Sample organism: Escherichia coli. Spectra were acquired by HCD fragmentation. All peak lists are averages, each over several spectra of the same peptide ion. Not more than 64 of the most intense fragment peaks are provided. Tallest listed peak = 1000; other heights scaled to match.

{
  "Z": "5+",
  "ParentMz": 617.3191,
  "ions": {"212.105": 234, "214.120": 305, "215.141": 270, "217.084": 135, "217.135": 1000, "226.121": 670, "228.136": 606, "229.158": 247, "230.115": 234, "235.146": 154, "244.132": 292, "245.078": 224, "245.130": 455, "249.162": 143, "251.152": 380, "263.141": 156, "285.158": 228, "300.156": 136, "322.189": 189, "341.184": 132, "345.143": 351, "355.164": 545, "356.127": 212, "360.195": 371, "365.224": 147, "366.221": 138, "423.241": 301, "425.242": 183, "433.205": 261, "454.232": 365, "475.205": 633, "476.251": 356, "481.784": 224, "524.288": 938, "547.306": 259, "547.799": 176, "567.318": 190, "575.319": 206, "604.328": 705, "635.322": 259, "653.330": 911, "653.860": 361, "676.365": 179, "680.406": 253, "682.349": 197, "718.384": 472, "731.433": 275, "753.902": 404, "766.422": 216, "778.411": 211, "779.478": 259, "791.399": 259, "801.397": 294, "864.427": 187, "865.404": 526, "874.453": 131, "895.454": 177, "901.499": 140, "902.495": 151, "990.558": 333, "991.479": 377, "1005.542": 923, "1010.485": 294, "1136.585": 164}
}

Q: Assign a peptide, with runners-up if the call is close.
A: LHKAHYVLMNVEAPQEVIDELETTFR 0.99

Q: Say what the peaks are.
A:
217.135 b4-NH3 2+
251.152 b2
300.156 internal-VEA
322.189 y2
355.164 internal-PQE
423.241 y3
425.242 b7 2+
454.232 internal-PQEV
481.784 b8 2+
524.288 y4
547.306 b9 2+
547.799 b9 2+ 13C
567.318 internal-PQEVI
604.328 b10 2+
635.322 y5-H2O
653.330 y5
653.860 b11 2+
682.349 internal-PQEVID
718.384 b12 2+
753.902 b13 2+
766.422 y6
895.454 y7
1010.485 y8

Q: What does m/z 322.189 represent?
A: m/z 322.189 corresponds to y2, i.e. the last 2 residues (FR), charge 1+.

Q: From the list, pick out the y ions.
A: y2, y3, y4, y5, y6, y7 and y8.